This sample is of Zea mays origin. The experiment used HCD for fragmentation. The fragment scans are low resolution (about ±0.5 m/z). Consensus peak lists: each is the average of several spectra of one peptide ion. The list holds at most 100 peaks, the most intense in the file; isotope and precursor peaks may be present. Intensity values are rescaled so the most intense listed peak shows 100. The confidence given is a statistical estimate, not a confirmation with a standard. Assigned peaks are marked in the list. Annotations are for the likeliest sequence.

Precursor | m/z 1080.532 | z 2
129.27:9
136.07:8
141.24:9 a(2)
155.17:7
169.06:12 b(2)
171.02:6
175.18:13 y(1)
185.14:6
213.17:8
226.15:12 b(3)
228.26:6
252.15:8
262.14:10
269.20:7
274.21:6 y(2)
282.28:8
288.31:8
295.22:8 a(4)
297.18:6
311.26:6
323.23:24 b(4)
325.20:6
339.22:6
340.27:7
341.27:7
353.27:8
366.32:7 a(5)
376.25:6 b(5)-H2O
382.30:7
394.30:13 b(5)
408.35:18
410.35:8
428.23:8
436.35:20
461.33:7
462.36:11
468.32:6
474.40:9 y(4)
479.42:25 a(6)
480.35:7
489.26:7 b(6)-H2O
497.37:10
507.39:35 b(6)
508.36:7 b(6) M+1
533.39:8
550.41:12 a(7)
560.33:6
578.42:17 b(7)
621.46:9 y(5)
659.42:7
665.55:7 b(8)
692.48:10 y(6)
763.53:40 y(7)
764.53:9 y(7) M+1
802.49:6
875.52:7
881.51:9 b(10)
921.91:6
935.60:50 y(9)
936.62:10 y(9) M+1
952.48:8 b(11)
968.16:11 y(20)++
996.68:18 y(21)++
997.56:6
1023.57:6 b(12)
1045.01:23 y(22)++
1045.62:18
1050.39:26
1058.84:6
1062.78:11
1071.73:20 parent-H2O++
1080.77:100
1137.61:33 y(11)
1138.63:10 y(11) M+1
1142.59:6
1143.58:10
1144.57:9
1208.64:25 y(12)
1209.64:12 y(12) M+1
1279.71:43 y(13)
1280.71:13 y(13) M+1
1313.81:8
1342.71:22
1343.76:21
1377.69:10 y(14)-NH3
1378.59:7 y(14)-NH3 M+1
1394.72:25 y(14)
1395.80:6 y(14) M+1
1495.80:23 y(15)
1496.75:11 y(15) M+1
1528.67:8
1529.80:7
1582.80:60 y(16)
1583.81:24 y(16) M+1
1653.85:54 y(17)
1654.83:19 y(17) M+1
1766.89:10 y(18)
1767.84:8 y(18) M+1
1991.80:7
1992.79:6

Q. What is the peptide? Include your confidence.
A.
  APGPALASTDAASDGDAAFSLVR | high, 99%

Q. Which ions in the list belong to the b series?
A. b2, b3, b4, b5, b6, b7, b8, b10, b11 and b12.

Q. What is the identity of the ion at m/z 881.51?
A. That's b(10) at m/z 881.51, in other words the first 10 residues (APGPALASTD), charge 1+.

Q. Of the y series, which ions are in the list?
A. y1, y2, y4, y5, y6, y7, y9, y11, y12, y13, y14, y15, y16, y17, y18, y20, y21 and y22.